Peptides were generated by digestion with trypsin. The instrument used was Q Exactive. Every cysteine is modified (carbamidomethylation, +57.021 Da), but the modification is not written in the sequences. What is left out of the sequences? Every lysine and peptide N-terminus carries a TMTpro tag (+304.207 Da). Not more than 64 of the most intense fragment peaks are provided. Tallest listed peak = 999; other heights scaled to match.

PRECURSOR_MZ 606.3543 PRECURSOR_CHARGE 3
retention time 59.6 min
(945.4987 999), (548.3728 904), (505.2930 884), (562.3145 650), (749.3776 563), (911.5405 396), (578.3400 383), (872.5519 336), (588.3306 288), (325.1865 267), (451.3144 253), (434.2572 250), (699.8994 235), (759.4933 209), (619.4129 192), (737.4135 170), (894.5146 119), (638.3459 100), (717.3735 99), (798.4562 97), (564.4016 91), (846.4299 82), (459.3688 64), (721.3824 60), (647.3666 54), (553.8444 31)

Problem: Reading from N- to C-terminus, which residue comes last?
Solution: That is lysine (K).

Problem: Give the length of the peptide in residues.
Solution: Peptide length = 11 residues.

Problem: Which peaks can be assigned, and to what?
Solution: y1 +K (451.3144), y2 +P (548.3728), y3 +A (619.4129), y6 +PGV (872.5519), b1 +E (434.2572), b3 +EW (749.3776), b4 +P (846.4299), b5 +V (945.4987), a3 (721.3824), int PGVA (325.1865)

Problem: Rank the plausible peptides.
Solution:
- EEWPVPGVAPK - near certain

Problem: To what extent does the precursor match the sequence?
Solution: The expected m/z is 606.3533, making the error +1.7 ppm.